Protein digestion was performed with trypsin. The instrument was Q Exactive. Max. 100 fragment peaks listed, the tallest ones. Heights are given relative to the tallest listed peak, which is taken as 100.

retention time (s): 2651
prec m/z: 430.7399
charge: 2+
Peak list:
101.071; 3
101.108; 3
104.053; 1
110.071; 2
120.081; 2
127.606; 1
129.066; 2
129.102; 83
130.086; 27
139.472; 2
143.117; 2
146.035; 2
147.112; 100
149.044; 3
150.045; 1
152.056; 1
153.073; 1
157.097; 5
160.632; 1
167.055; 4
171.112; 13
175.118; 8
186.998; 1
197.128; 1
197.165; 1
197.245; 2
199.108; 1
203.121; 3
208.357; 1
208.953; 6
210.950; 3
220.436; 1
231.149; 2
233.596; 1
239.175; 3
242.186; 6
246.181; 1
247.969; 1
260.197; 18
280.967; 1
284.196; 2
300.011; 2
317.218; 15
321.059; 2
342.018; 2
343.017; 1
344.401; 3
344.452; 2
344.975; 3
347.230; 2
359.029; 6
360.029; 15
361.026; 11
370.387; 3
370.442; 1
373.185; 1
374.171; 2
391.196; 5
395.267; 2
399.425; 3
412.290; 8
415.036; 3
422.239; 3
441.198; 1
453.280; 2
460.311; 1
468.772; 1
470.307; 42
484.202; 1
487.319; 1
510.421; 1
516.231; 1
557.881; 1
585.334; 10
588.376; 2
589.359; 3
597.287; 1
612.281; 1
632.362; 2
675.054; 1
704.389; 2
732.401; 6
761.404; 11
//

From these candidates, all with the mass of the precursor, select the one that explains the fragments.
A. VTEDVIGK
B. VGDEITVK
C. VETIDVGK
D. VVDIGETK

B

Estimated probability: 0.99
Assigned peaks: 101.108 is immonium K | 129.102 is a2 | 130.086 is y1-NH3 | 147.112 is y1 | 157.097 is b2 | 246.181 is y2 | 347.230 is y3 | 460.311 is y4 | 589.359 is y5 | 597.287 is b6-H2O | 704.389 is y6 | 761.404 is y7